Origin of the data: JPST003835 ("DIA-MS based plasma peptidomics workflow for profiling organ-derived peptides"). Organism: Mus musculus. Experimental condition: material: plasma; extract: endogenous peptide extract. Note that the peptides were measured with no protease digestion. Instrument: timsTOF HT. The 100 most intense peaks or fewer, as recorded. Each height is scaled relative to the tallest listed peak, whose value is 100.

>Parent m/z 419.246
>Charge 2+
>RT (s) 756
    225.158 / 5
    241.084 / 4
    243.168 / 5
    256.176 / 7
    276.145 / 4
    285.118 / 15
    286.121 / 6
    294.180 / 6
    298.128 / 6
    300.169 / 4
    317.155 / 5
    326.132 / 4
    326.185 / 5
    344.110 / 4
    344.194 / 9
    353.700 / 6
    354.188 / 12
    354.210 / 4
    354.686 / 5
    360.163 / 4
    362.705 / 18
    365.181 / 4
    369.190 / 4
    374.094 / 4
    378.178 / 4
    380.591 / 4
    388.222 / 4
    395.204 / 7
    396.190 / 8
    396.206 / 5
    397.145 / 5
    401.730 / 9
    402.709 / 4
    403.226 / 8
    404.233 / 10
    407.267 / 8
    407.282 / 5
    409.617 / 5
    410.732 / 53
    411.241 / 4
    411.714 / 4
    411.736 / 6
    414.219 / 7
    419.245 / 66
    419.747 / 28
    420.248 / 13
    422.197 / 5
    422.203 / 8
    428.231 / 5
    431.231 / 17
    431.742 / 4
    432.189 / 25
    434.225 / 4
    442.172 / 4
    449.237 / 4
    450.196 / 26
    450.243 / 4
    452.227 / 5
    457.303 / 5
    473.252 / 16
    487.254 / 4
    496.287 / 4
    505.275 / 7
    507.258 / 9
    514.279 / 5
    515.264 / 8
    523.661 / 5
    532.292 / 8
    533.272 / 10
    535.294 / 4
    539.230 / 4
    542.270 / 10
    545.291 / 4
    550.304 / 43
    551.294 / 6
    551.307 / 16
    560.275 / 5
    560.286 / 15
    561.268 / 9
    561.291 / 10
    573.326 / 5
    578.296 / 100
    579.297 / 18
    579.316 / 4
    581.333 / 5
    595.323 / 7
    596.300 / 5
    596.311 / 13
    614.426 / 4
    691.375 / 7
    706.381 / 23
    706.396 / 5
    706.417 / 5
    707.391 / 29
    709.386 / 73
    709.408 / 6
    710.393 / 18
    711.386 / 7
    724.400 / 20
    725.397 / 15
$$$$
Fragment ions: {"407.267": "y3", "581.333": "y5", "709.386": "y7", "344.194": "b4", "431.231": "b5", "578.296": "b6", "706.396": "b7", "353.700": "b7++", "691.375": "y7-H2O", "326.185": "b4-H2O", "560.286": "b6-H2O", "561.268": "b6-NH3", "550.304": "a6", "410.732": "prec-NH3++", "419.245": "prec++", "419.747": "prec++ isotope", "420.248": "prec++ 2nd isotope", "551.307": "a6 isotope", "561.291": "b6-H2O isotope", "579.297": "b6 isotope", "710.393": "y7 isotope"}
Peptide call: KGASSFKI
Conf.: 99%
Mods: none
Elemental formula: C38H64N10O11
Calculated monoisotopic mass: 836.4756 Da
Share of listed intensity explained: 47%
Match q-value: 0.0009
Species: Mus musculus
Neutral mass: 836.477 Da
Order not fixed by the main ion series: G2-A3